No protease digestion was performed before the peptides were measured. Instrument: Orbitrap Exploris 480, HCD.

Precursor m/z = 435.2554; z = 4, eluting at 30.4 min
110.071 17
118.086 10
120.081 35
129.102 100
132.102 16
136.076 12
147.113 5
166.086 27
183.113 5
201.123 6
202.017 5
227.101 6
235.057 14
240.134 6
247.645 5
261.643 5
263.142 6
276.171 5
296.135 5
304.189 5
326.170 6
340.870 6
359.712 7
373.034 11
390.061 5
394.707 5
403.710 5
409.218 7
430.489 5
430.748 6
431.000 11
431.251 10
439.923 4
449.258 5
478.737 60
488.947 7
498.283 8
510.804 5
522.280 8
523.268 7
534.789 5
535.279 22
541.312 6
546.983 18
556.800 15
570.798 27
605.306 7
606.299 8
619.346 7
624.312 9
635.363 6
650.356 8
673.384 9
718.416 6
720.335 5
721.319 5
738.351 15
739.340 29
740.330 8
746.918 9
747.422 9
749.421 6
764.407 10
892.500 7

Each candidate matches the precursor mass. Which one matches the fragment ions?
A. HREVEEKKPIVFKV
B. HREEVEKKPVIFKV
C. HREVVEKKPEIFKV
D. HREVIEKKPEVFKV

D = HREVIEKKPEVFKV. For the b and y ions, the match counts are 8 for A, 6 for B, 7 for C and 14 for D.

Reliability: confident
Interpreted peaks: 110.071: H immonium | 118.086: y1 | 120.081: F immonium | 261.643: b4++ | 326.170: internal PEV | 340.870: b8+++ | 359.712: y6++ | 431.000: parent-NH3++++ | 431.251: parent-NH3++++ iso1 | 449.258: b11+++ | 498.283: b12+++ | 510.804: b8++ | 522.280: b4 | 635.363: b5 | 673.384: b11++ | 718.416: y6 | 746.918: b12++ | 747.422: b12++ iso1 | 764.407: b6 | 892.500: b7
Apparently also in the isolation window: GTHLGGTNL, charge 2, m/z 435.23; its peaks: 132.102: y1 | 296.135: b3 | 409.218: b4 | 624.312: b7 | 738.351: b8